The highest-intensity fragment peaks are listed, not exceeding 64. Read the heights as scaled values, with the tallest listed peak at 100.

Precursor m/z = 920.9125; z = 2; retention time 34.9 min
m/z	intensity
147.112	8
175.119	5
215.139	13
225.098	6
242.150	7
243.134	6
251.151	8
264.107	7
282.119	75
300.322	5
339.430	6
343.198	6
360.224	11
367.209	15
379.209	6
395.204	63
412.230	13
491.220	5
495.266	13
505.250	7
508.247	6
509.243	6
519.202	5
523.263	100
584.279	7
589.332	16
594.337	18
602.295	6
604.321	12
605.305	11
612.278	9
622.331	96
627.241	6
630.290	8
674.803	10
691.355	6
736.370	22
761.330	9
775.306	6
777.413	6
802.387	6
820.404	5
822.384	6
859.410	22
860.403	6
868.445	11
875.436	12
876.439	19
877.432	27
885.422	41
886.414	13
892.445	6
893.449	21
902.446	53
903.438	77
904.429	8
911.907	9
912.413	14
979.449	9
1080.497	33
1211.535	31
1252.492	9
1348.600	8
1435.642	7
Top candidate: EIYSHMTCATDTQNVK - 99%
Molecular formula: C76H121N21O28S2 | Mass error: -1.5 ppm | Precursor neutral mass: 1839.810 Da | Order not fixed by the main ion series: E1-I2, A9-D11, T12-Q13, N14-V15
Peak annotations:
147.112 → y1
360.224 → y3
589.332 → y5
876.439 → y8
979.449 → y9
1080.497 → y10
1211.535 → y11
1348.600 → y12
674.803 → y12 2+
1435.642 → y13
243.134 → b2
630.290 → b5
761.330 → b6
1252.492 → b11
343.198 → y3-NH3
859.410 → y8-NH3
612.278 → b5-H2O
215.139 → a2
602.295 → a5
911.907 → p-H2O 2+
912.413 → p-NH3 2+
519.202 → YSHM internal

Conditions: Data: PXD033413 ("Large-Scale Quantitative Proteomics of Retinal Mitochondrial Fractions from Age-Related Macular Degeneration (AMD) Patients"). This sample is of Homo sapiens origin. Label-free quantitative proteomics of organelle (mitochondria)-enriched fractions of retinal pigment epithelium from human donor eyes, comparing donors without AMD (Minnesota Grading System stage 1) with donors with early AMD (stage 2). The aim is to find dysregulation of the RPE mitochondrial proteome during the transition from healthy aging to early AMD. Experimental condition: material: retinal pigment epithelium, organelle-enriched fraction; clinical group: early AMD (Minnesota Grading System stage 2). The digesting enzyme was trypsin. Measured on Orbitrap Fusion Lumos.